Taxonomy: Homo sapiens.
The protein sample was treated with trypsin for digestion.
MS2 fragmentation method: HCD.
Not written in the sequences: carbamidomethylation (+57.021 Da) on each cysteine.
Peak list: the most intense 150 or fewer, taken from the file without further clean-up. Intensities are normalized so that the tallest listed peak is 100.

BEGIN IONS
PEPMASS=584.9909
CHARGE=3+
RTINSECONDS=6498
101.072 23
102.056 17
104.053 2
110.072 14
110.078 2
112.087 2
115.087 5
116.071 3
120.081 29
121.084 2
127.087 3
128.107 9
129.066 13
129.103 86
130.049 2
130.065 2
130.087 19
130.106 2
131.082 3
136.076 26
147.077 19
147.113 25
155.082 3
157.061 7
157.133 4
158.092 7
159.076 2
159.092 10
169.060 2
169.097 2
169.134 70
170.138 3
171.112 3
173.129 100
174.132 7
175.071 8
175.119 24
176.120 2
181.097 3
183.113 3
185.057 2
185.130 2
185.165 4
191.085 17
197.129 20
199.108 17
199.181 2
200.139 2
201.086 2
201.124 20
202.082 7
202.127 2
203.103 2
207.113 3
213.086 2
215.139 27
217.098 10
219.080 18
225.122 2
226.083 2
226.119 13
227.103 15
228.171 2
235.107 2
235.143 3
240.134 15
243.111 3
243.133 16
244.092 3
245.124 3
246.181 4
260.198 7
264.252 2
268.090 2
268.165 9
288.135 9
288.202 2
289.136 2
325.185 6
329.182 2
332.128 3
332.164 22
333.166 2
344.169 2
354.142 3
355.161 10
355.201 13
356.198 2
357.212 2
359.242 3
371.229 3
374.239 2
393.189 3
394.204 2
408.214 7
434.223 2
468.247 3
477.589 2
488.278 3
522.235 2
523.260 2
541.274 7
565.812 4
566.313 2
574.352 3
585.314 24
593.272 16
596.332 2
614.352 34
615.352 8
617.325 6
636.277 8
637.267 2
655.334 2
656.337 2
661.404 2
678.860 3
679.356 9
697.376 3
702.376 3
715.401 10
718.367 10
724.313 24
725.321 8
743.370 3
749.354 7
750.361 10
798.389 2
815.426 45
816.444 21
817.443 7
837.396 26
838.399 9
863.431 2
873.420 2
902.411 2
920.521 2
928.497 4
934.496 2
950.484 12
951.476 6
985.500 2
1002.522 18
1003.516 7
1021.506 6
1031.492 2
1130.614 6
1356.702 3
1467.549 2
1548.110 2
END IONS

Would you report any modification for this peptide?
Nope.

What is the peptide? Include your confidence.
1) TVPVPEKWTTPQEIK [0.99]

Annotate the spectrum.
a2 at 173.13, y1-H2O at 129.10, y5 at 614.35, y1 at 147.11, immonium Q at 101.07, y7 at 816.44, b2 at 201.12, y1-NH3 at 130.09, y8 at 1002.52, immonium E at 102.06, y6 at 715.40, immonium W at 159.09, int PQE at 355.16, y5 13C at 615.35, y7 13C at 817.44, a2 13C at 174.13, y2 at 260.20, int PEKW at 541.27, y9 at 1130.61, y9(2+) at 565.81, y11 at 1356.70, y11(2+) at 678.86, int PEKWTT at 743.37, int PQEI at 468.25, y6-H2O at 697.38, b2-H2O at 183.11, y3-H2O at 371.23, y8-NH3 at 985.50, y5-H2O at 596.33, b2 13C at 202.13, y9(2+) 13C at 566.31